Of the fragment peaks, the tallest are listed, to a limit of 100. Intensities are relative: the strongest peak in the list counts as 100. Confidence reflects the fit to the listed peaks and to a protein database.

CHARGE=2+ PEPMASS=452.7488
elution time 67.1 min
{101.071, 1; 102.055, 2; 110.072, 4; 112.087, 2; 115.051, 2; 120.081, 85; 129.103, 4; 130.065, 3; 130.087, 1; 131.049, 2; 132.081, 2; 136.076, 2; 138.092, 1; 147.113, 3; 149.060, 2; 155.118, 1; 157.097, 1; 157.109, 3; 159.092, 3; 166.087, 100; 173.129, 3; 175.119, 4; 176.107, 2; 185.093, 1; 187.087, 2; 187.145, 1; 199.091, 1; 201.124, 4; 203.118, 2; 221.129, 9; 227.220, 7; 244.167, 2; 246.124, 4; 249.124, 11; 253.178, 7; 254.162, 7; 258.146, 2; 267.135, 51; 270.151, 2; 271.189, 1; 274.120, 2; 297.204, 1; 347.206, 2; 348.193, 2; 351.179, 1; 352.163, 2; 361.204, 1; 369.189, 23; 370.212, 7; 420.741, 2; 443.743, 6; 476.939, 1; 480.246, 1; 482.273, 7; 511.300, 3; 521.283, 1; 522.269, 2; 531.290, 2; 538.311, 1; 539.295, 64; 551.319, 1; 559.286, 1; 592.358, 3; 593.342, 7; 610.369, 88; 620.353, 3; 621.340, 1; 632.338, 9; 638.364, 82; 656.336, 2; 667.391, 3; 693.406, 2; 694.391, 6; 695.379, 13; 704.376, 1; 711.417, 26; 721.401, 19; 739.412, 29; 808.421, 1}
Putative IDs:
1. RPDLGVTF [almost certain]
Theoretical neutral mass: 903.4814 Da | Error: +1.8 ppm | Explained intensity: 82% | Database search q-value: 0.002 | Cleavage: one end was not made by the enzyme
Ion assignments: 112.09 (imm R-NH3) | 120.08 (imm F) | 129.10 (internal GV-CO) | 157.10 (internal GV) | 166.09 (y1+) | 173.13 (internal VT-CO) | 201.12 (internal VT) | 249.12 (y2-H2O+) | 254.16 (b2+) | 258.15 (internal GVT) | 267.14 (y2+) | 270.15 (b5++) | 348.19 (y3-H2O+) | 351.18 (b3-H2O+) | 352.16 (b3-NH3+) | 361.20 (b7-H2O++) | 369.19 (b3+) | 370.21 (b7++) | 443.74 (precursor-H2O++) | 482.27 (b4+) | 511.30 (a5+) | 521.28 (b5-H2O+) | 522.27 (b5-NH3+) | 539.30 (b5+) | 610.37 (a6+) | 620.35 (b6-H2O+) | 621.34 (b6-NH3+) | 638.36 (b6+) | 711.42 (a7+) | 721.40 (b7-H2O+) | 739.41 (b7+)

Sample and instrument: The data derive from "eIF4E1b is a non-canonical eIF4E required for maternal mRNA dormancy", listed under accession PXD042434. Species: Danio rerio. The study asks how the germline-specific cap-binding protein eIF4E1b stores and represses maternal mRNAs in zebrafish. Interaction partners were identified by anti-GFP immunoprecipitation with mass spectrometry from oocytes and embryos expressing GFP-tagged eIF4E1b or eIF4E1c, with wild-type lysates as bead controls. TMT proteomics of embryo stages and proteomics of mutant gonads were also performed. Protease for the digest: trypsin. The experiment used HCD for fragmentation.